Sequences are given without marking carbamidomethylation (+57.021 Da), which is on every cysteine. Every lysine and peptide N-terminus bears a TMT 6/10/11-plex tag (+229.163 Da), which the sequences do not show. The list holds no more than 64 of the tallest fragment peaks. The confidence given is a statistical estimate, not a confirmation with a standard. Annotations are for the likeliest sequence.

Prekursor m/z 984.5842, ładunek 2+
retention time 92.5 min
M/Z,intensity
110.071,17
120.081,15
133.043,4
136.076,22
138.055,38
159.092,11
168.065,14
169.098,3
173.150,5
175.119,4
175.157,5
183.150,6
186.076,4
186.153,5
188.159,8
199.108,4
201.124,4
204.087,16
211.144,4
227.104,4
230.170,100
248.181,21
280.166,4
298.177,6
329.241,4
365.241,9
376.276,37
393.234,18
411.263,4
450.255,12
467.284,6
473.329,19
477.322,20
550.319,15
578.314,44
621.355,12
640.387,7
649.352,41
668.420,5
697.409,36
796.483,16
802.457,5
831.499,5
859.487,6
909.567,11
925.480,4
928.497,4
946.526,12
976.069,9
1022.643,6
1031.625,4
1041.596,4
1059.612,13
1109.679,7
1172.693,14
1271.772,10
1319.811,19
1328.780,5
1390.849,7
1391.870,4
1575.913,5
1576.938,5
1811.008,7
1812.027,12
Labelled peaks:
- 376.276: y1 +K
- 477.322: y2 +T
- 640.387: y3 +Y
- 697.409: y4 +G
- 796.483: y5 +V
- 909.567: y6 +L
- 1022.643: y7 +L
- 1109.679: y8 +S
- 1319.811: y10 +PL
- 1390.849: y11 +A
- 1575.913: y13 +GQ
- 393.234: b1 +Y
- 450.255: b2 +G
- 578.314: b3 +Q
- 649.352: b4 +A
- 859.487: b6 +PL
- 946.526: b7 +S
- 1059.612: b8 +L
- 1172.693: b9 +L
- 1271.772: b10 +V
- 1328.780: b11 +G
- 928.497: b7-H2O
- 1041.596: b8-H2O
- 365.241: a1
- 550.319: a3
- 621.355: a4
- 831.499: a6
- 976.069: prec-NH3(2+)
- 169.098: int AP
- 183.150: int PL-CO
- 201.124: int LS
- 211.144: int PL
- 280.166: int PLS-H2O
- 298.177: int PLS
- 411.263: int PLSL
- 136.076: imm. Y
- 230.170: whole tag
Possible peptides:
  YGQAPLSLLVGYTK	very strong
PTMs: only the fixed ones
Molecular formula: C87[13C]8H152N18[15N]2O24
Theoretical neutral mass: 1967.1497 Da
Error: +2.1 ppm
Share of listed intensity explained: 69%
Bonds covered: 12 of 13
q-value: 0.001
Source protein: Vitamin D-binding protein (GC, A0A8P0TJY2)
Residues: 184-197
Peptide ends: one end was not made by the enzyme
Order not shown by the fragments: P5-L6

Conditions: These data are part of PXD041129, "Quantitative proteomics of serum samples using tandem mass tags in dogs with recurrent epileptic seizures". In terms of species, the sample is from Canis lupus. Sample conditions: material: serum. Proteins were digested with trypsin. MS instrument: Q Exactive.